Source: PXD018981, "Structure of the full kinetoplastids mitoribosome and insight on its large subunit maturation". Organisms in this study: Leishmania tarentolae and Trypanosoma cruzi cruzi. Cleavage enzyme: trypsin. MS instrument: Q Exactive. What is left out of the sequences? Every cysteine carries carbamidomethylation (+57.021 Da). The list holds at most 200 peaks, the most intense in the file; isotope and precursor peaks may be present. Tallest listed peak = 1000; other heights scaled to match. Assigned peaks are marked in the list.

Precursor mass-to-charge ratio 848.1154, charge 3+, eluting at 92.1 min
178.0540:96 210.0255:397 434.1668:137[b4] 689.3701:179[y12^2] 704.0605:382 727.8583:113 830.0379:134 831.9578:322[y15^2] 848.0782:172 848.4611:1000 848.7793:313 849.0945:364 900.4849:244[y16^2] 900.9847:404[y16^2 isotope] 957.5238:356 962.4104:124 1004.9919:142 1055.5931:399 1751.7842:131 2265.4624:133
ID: FGNDPVLHTALPVIHAGQNERTR
Conf.: possible